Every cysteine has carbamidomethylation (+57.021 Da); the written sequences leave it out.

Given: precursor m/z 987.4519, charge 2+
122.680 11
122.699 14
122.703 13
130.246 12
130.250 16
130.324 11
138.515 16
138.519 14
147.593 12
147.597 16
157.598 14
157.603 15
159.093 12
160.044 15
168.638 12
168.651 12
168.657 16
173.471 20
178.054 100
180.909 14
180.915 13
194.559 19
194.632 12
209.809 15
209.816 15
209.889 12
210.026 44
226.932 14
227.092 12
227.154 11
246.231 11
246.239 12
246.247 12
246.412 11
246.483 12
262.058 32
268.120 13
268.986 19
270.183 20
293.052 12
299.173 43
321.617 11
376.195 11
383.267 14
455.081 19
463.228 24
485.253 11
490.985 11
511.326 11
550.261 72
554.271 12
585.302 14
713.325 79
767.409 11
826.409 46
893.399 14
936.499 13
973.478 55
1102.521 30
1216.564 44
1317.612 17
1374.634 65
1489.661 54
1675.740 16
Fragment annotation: 376.195: y3 +SNR, 463.228: y4 +S, 550.261: y5 +S, 713.325: y6 +Y, 826.409: y7 +L, 973.478: y8 +F, 1102.521: y9 +E, 1216.564: y10 +N, 1317.612: y11 +T, 1374.634: y12 +G, 1489.661: y13 +D, 1675.740: y14 +W, 299.173: b3 +LGQ, 485.253: b4 +W, 893.399: y15-H2O^2, 159.093: immonium W
Sequences that fit:
* LGQWDGTNEFLYSSSNR - 0.99
Modified residues: none | Theoretical neutral mass: 1972.8915 Da | Share of listed intensity explained: 43% | Cleavages seen: 12 of 16 | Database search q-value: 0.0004 | Taxon: Kuenenia stuttgartiensis | Observed mass: 1972.889 Da | Order taken from the database: L1-Q3, S15-R17

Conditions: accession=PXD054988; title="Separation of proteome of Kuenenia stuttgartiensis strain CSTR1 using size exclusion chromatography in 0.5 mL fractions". The sample was taken from Candidatus Kuenenia stuttgartensis. Conditions of this sample: run type: fraction series; strain: CSTR1; material: cell extract; extract: size exclusion fraction F4 (0.5 mL); fraction: F4. Digestion: trypsin. Instrument: Orbitrap Fusion, HCD.